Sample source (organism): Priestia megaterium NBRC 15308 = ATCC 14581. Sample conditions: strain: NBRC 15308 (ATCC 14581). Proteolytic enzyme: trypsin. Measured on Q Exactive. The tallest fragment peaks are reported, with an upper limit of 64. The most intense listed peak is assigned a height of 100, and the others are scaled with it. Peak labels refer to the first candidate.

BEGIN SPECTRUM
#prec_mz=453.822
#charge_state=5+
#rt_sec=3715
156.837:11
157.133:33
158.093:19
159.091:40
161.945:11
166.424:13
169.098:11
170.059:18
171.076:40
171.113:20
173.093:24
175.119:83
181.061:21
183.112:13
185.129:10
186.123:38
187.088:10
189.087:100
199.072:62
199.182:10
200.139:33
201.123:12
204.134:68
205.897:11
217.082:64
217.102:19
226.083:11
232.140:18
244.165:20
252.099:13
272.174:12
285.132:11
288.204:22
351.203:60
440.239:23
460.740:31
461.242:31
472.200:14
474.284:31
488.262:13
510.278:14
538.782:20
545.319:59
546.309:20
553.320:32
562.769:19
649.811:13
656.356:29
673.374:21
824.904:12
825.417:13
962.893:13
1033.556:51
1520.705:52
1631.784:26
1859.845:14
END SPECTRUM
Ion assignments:
y2 204.134
y3 351.203
y4 488.262
y7^2 460.740
y8 1033.556
y12 1520.705
b2 217.082
y2-18 186.123
b2-18 199.072
a2 189.087
y7^2+i 461.242
Possible peptides:
#1 DTDTALKENEDIFREHFGK: 90%
Chemical formula: C98H149N27O35
Monoisotopic mass: 2264.0709 Da
Protein match: FeS assembly protein SufB (sufB, A0A0B6ASY4)
Position in protein: 145-163
Organism: Priestia megaterium
Residues whose order the peaks leave open: D1-T2, D3-K7, E8-D11, F13-E15, G18-K19